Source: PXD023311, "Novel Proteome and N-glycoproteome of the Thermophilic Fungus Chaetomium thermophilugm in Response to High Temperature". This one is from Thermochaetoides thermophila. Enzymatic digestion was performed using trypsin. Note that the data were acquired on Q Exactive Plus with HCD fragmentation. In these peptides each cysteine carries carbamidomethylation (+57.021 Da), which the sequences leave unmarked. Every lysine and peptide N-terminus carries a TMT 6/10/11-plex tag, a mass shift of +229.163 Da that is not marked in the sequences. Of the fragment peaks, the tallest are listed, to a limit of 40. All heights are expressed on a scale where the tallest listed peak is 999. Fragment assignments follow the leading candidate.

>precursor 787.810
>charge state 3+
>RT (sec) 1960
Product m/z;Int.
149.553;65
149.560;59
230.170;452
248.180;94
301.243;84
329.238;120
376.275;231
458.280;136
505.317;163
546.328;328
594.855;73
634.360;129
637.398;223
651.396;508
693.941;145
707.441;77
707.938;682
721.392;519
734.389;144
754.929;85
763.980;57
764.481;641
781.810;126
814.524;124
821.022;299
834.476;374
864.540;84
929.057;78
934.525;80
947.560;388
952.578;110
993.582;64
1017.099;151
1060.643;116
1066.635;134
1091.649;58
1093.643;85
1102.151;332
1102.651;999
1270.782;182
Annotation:
* 707.938 = b8²⁺
* 764.481 = b9²⁺
* 721.392 = y4
* 651.396 = b7²⁺
* 230.170 = whole tag
* 947.560 = y6
* 834.476 = y5
* 546.328 = b5²⁺
* 821.022 = b10²⁺
* 376.275 = y1
* 1270.782 = y9
* 505.317 = y2
* 1017.099 = y13²⁺
* 734.389 = b4
* 458.280 = b2
* 634.360 = y3
* 781.810 = precursor-H2O³⁺
* 814.524 = y10²⁺
* 329.238 = b1
* 1060.643 = y7
* 952.578 = y12²⁺
* 301.243 = a1
* 864.540 = b11²⁺
* 929.057 = b12²⁺
* 594.855 = b6²⁺
* 993.582 = b13²⁺
* 1091.649 = b5
Leading candidate: VEFEKPLILLSEQ(+0.98)K (prob. 99%)
PTMs: deamidation on Q13 | Intensity explained: 72%